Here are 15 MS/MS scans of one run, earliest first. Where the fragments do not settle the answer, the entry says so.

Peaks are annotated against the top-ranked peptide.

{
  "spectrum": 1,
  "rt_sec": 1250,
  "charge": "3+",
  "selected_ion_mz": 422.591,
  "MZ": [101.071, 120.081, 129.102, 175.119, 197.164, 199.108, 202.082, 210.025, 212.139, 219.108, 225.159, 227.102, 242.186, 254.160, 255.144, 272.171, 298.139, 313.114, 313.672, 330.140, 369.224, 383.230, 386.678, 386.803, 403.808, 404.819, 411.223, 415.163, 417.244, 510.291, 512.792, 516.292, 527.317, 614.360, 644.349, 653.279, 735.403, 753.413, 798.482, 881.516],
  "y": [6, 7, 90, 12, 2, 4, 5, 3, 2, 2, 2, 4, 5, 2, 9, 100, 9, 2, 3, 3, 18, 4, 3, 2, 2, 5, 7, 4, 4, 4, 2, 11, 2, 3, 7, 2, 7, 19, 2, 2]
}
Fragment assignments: 175.119 y1 | 225.159 b2-NH3 | 242.186 b2 | 254.160 y2-H2O | 255.144 y2-NH3 | 272.171 y2 | 298.139 internal PEA | 411.223 internal PEAI | 510.291 internal PEAIV | 512.792 y9 2+ | 614.360 y5 | 798.482 y7
Proposed sequence: LKPEAIVKDPR (high, 98%)

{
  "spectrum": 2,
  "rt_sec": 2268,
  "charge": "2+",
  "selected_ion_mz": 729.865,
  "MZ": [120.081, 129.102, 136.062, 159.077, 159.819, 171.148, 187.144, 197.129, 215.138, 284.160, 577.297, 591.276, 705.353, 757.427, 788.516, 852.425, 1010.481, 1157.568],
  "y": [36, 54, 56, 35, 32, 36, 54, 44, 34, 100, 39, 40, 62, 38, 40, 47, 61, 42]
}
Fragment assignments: 120.081 imm. F | 129.102 y1-H2O | 159.077 internal GT | 187.144 a2 | 197.129 b2-H2O | 215.138 b2 | 284.160 b3-H2O | 577.297 y6 | 705.353 y7 | 852.425 y8 | 1010.481 y10 | 1157.568 y11
Proposed sequence: ITSFGTFQSSANAK (fairly high, 90%)

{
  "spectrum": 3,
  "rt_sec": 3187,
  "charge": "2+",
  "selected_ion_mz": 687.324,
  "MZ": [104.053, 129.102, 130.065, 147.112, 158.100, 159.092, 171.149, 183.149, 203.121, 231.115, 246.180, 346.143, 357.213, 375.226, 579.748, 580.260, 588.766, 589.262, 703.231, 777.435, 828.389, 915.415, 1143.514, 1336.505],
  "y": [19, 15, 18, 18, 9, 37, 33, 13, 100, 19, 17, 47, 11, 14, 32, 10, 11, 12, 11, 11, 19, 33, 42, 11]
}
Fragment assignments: 104.053 imm. M | 129.102 y1-H2O | 147.112 y1 | 159.092 imm. W | 203.121 a2 | 231.115 b2 | 346.143 b3 | 828.389 y7 | 915.415 y8 | 1143.514 y10
Proposed sequence: MVDLSASWSYSK (fairly high, 90%)

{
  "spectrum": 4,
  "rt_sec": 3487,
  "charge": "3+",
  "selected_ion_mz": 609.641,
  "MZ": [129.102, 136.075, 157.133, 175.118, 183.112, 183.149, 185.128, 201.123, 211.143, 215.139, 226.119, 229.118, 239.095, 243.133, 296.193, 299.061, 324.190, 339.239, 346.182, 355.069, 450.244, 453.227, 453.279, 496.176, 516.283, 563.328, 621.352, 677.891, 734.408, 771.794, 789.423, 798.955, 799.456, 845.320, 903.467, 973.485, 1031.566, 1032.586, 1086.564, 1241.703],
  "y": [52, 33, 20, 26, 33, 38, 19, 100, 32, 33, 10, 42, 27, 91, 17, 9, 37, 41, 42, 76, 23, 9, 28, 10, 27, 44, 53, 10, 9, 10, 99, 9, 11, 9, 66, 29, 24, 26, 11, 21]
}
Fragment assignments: 136.075 imm. Y | 157.133 a2 | 175.118 y1 | 185.128 b2 | 973.485 y8 | 1086.564 y9
Proposed sequence: IAYTEYLSAINFHER (fairly high, 90%)

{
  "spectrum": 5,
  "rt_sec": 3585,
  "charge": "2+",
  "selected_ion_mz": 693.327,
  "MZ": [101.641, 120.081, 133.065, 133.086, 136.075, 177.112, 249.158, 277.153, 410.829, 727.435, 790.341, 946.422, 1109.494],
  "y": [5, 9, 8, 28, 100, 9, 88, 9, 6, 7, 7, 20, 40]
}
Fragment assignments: 120.081 imm. F | 136.075 imm. Y | 249.158 a2 | 277.153 b2 | 790.341 y6 | 946.422 y8 | 1109.494 y9
Proposed sequence: YIYGVDSYFMK (fairly high, 90%)

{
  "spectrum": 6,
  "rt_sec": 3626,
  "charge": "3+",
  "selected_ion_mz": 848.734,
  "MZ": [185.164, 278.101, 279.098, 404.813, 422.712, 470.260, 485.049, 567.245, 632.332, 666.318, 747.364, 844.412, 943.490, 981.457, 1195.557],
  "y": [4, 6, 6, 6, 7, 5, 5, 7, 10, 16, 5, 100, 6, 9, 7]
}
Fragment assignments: 279.098 internal DY | 422.712 y7 2+ | 567.245 b5 | 632.332 y5 | 666.318 b6 | 747.364 y6 | 844.412 y7 | 943.490 y8 | 981.457 b9 | 1195.557 b11
Proposed sequence: DSHNLVSLDVDYDQVPDEIQSR (fairly high, 90%)

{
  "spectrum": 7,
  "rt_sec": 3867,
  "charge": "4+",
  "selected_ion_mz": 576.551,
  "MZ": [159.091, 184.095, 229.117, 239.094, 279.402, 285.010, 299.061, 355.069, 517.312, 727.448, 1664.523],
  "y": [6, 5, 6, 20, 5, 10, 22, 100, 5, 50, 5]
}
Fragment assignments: 159.091 imm. W | 229.117 b2 | 517.312 y4 | 727.448 y6
Proposed sequence: VELVHTTEGWNYFPIQTLR (low, 60%)

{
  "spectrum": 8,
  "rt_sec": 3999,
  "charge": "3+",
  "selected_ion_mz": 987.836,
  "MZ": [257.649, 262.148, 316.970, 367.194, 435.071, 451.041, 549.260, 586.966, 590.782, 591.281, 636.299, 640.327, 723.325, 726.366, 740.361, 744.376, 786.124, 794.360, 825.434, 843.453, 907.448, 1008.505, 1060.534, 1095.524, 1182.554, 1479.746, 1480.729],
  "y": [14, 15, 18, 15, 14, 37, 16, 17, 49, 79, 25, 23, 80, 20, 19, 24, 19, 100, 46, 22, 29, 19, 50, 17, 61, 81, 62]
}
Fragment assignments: 262.148 y2 | 549.260 y5 | 636.299 y6 | 723.325 y7 | 726.366 b7-H2O | 740.361 y15 2+ | 744.376 b7 | 794.360 y8 | 825.434 b8-H2O | 843.453 b8 | 907.448 y9 | 1008.505 y10 | 1095.524 y11 | 1182.554 y12 | 1479.746 y15
Proposed sequence: VIDLTDSVPASPSLSPSLSSTIASSSAESR (fairly high, 90%)

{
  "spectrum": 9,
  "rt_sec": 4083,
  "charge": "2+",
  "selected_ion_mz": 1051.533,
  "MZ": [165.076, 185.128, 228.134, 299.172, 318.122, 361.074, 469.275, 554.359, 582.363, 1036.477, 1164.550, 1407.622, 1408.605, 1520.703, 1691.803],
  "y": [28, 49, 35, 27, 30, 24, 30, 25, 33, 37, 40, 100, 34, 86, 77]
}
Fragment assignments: 185.128 b2 | 228.134 internal VQ | 299.172 internal AVQ | 469.275 b5 | 582.363 b6 | 1036.477 y8 | 1407.622 y11 | 1520.703 y12
Proposed sequence: LAVQGLIDQQMDWNTIEK (fairly high, 90%)

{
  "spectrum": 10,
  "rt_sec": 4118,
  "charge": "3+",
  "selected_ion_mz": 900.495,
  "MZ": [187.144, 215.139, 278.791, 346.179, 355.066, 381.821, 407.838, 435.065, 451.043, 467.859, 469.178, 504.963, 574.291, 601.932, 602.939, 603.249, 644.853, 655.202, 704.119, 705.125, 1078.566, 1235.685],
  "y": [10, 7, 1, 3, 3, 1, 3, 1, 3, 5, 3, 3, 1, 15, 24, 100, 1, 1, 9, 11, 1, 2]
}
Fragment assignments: 187.144 a2 | 215.139 b2 | 346.179 b3 | 574.291 b5
Proposed sequence: TIMIDKPVLQELTANKVELM(+15.99)ANIV (low, 60%)

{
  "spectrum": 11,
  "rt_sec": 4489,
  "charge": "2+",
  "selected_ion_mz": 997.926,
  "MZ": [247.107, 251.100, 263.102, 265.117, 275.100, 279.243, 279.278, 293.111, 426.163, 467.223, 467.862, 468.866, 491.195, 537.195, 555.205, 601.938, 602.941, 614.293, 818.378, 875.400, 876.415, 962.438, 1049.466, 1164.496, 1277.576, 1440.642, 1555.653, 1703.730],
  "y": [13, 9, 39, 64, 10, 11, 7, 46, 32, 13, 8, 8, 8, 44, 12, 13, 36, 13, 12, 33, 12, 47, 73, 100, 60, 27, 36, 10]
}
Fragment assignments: 263.102 internal FD | 265.117 a2 | 275.100 b2-H2O | 293.111 b2 | 426.163 internal YFD | 467.223 y3 | 537.195 b4-H2O | 555.205 b4 | 614.293 y4 | 818.378 y6 | 875.400 y7 | 962.438 y8 | 1049.466 y9 | 1164.496 y10 | 1277.576 y11 | 1440.642 y12 | 1555.653 y13
Proposed sequence: EYFDYLDSSGGFFYER (high, 99%)

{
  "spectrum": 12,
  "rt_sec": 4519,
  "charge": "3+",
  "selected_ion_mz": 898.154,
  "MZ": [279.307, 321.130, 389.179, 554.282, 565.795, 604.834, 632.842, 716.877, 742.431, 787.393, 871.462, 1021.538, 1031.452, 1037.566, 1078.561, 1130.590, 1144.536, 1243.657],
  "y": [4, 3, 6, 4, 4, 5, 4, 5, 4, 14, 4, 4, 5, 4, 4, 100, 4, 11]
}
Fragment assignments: 389.179 internal PYQ | 554.282 internal PDDLL | 565.795 y9 2+ | 632.842 b11 2+ | 716.877 b13-NH3 2+ | 1037.566 b9 | 1130.590 y9 | 1243.657 y10
Proposed sequence: QKLNPDDLLLNNAIPYQFATYLK (low, 60%)

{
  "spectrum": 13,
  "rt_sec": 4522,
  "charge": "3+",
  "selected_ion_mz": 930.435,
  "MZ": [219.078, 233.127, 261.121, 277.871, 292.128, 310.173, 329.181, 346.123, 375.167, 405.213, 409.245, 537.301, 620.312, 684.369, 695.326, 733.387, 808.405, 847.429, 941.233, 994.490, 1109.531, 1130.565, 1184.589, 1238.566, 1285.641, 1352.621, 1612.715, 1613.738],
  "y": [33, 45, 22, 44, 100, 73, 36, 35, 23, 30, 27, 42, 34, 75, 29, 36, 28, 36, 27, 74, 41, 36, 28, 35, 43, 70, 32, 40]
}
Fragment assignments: 233.127 internal PY-CO | 261.121 internal PY | 292.128 b2 | 310.173 y2 | 329.181 internal QLS | 346.123 internal TED | 375.167 internal PYN | 405.213 b3 | 409.245 y3 | 537.301 y4 | 620.312 b5 | 684.369 y5 | 733.387 b6 | 847.429 y6 | 994.490 y7 | 1109.531 y8 | 1238.566 y9 | 1352.621 y10 | 1612.715 y12
Proposed sequence: YQLSQIVTEDPYNEDFYFQVYK (high, 99%)

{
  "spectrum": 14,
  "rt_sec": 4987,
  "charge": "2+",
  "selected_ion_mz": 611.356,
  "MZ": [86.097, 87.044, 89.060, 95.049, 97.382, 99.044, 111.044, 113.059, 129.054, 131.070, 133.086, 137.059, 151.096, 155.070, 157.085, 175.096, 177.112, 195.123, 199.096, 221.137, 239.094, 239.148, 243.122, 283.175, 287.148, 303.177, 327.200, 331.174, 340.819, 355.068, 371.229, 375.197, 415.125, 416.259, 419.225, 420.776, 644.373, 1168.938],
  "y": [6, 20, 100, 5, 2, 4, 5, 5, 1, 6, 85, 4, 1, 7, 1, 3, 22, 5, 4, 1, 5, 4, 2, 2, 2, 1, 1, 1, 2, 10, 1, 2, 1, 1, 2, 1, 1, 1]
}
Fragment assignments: 86.097 imm. L/I | 303.177 y2 | 416.259 y3
Proposed sequence: NLHNLTLLQR (low, 60%)

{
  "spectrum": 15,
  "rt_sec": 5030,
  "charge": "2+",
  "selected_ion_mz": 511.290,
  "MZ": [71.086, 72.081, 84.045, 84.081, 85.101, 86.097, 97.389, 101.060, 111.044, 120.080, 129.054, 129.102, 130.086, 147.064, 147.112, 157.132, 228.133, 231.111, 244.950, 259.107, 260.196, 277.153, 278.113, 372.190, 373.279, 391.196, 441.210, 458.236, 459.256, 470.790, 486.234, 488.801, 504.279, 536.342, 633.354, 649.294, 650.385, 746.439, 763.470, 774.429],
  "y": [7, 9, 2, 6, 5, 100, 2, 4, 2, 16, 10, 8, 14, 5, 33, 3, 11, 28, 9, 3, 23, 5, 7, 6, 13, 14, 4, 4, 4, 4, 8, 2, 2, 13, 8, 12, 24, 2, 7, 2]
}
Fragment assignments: 84.045 a1 | 84.081 imm. K-NH3 | 86.097 imm. L/I | 120.080 imm. F | 129.102 y1-H2O | 130.086 y1-NH3 | 147.112 y1 | 228.133 internal LN | 231.111 a2 | 259.107 b2 | 260.196 y2 | 277.153 internal YL | 278.113 internal NY | 372.190 b3 | 373.279 y3 | 391.196 internal LNY | 458.236 a4 | 486.234 b4 | 504.279 internal LNYL | 536.342 y4 | 633.354 y5-NH3 | 649.294 b5 | 650.385 y5 | 746.439 y6-NH3 | 763.470 y6
Proposed sequence: (-17.03)-QFLNYLLK (high, 99%)

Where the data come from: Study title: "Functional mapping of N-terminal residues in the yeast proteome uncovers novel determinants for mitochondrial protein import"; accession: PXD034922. Species of origin: Saccharomyces cerevisiae. Recorded for this sample: strain: BY4741; material: cells; genotype: MAK3-protein A tagged; treatment: bait Mak3p (NatC); extract: IgG affinity purification of translating ribosomes (sel-TRAP). enzyme=trypsin. Acquisition: HCD on Q Exactive.